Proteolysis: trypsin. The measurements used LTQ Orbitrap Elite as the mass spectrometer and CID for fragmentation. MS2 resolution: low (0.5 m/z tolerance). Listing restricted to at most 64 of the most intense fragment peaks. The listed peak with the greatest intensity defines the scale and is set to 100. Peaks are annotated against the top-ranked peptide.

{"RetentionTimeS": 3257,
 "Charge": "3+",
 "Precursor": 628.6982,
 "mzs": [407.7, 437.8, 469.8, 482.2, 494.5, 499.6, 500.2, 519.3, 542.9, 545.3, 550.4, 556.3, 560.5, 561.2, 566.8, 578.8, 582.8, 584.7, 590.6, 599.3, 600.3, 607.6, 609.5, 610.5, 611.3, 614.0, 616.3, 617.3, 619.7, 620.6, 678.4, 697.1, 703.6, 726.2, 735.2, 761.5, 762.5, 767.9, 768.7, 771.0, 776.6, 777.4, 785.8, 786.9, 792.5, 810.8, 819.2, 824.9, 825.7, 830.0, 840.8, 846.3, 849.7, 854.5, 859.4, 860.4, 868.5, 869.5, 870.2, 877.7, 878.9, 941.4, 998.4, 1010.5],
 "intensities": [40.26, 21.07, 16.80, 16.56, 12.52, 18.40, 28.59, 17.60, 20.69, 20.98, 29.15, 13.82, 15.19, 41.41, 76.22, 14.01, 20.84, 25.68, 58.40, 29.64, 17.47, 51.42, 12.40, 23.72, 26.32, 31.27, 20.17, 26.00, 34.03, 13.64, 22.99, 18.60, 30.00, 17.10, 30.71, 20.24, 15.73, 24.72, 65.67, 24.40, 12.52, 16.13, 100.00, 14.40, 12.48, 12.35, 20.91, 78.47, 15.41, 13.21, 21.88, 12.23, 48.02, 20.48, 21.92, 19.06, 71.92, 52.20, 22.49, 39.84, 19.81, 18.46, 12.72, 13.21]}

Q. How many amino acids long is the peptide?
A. The peptide has 16 residues.

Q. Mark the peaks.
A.
566.8 → y14(3+)
590.6 → y15(3+)
678.4 → y11(2+)
697.1 → b12(2+)
735.2 → y12(2+)
761.5 → y6
785.8 → y13(2+)
819.2 → b14(2+)
849.7 → y14(2+)
1010.5 → b9

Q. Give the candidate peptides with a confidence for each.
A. DAQTLRPVEIIRPFTK [0.99]